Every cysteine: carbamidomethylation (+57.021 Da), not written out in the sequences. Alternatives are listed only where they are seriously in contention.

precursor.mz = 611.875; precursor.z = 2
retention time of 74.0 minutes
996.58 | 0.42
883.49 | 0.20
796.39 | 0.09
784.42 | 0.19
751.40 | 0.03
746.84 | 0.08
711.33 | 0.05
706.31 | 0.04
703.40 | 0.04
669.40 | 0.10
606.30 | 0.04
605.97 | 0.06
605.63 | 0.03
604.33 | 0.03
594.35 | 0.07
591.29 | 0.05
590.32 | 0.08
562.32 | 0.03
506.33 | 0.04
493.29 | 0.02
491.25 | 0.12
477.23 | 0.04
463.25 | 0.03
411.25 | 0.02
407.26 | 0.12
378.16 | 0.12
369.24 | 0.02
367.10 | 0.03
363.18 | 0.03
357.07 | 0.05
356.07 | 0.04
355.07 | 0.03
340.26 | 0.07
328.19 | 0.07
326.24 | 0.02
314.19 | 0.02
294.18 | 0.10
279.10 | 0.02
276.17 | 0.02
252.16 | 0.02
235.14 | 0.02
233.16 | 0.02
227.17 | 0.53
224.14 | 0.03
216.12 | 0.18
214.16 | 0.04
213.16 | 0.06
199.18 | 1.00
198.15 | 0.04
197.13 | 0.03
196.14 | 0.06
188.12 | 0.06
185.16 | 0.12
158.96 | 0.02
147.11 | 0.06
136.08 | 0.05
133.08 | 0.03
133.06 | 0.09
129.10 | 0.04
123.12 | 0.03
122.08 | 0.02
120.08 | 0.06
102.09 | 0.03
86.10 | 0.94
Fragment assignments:
147.11	y1
294.18	y2
407.26	y3
506.33	y4
669.40	y5
784.42	y6
883.49	y7
996.58	y8
227.17	b2
340.26	b3
129.10	y1-H2O
276.17	y2-H2O
199.18	a2
185.16	LV-CO internal
213.16	LV internal
279.10	DY internal
326.24	ILV internal
328.19	LVD internal
378.16	VDY internal
477.23	VDYV internal
491.25	LVDY internal
86.10	imm. L/I
120.08	imm. F
136.08	imm. Y
Matches: {"LILVDYVLFK": 0.99}
Modified residues: none; Calculated mass: 1221.7373 Da; Backbone bonds with an ion: 8 of 9; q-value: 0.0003; Protein's organism: Mus musculus; Stretches of unproven order: none

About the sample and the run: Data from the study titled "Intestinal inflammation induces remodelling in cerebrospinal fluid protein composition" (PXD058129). Source organism: Mus musculus. Proteins were cut into peptides with trypsin. Mass spectrometer used: Q Exactive.